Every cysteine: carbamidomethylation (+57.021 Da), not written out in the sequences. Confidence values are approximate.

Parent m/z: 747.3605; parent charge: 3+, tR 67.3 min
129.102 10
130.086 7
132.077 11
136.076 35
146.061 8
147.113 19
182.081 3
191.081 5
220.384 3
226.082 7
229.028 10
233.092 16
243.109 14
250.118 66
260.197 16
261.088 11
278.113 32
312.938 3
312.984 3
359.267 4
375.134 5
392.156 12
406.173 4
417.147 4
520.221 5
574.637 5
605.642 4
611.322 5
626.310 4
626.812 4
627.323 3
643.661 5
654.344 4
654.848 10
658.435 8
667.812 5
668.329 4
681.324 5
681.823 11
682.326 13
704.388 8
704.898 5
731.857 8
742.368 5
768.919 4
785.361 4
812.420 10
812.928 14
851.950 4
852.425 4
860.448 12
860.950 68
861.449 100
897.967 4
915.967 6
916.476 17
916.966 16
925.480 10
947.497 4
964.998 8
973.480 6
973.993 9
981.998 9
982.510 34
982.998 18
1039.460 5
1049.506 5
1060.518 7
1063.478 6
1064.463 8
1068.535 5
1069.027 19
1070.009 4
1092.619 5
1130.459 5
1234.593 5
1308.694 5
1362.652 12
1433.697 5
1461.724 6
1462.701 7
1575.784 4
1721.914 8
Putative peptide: NYNQPSEVTDRYDLGQ[Deamidated]VIK
Confidence: 85%
PTMs: deamidation on Q16
Theoretical neutral mass: 2239.0757 Da
Precursor mass error: -7.1 ppm
Source protein: CaM kinase-like vesicle-associated protein (CAMKV, Q8NCB2)
Taxon: Homo sapiens
Residues the ladder does not order: N1-Y2, T9-D10, R11-Q16
Peak annotations: 147.113 = y1; 260.197 = y2; 359.267 = y3; 1092.619 = y9; 1308.694 = y11; 654.848 = y11²⁺; 704.388 = y12²⁺; 768.919 = y13²⁺; 812.420 = y14²⁺; 860.950 = y15²⁺; 981.998 = y17²⁺; 278.113 = b2; 392.156 = b3; 520.221 = b4; 129.102 = y1-H2O; 130.086 = y1-NH3; 851.950 = y15-H2O²⁺; 852.425 = y15-NH3²⁺; 915.967 = y16-H2O²⁺; 916.476 = y16-NH3²⁺; 973.480 = y17-NH3²⁺; 261.088 = b2-NH3; 375.134 = b3-NH3; 1130.459 = b10-H2O; 250.118 = a2; 406.173 = internal-YNQ; 136.076 = immonium Y; 812.928 = y14²⁺ isotope; 861.449 = y15²⁺ isotope

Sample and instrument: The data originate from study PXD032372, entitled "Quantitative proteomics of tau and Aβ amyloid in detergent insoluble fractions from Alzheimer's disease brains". Derived from Homo sapiens. Experimental condition: material: frontal cortex; clinical group: Alzheimer's disease. Digested with trypsin. The mass spectrometer used was Orbitrap Eclipse, with HCD as the fragmentation method.